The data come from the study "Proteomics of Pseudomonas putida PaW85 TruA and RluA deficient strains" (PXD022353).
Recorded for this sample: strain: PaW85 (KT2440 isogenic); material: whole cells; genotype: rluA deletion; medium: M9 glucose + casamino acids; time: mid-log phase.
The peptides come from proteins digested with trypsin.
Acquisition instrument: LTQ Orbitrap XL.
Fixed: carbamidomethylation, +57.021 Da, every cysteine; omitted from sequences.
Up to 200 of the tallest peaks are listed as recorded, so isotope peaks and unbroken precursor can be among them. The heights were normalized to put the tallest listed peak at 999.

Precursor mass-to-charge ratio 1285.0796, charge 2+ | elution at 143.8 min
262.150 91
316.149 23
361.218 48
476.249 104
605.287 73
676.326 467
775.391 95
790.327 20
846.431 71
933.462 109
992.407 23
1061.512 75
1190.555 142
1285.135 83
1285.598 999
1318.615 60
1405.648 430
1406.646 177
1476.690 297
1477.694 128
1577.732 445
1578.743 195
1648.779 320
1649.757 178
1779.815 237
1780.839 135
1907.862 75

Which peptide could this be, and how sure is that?
ISDMSQQMATASQQ(+0.98)QSAVAEDVSR (90%)

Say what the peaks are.
262.15 is y(2) | 316.15 is b(3) | 361.22 is y(3) | 476.25 is y(4) | 605.29 is y(5) | 676.33 is y(6) | 775.39 is y(7) | 790.33 is b(7) | 846.43 is y(8) | 933.46 is y(9) | 992.41 is b(9) | 1061.51 is y(10) | 1190.56 is y(11) | 1318.62 is y(12) | 1405.65 is y(13) | 1406.65 is y(13) isotope | 1476.69 is y(14) | 1477.69 is y(14) isotope | 1577.73 is y(15) | 1578.74 is y(15) isotope | 1648.78 is y(16) | 1779.82 is y(17) | 1907.86 is y(18)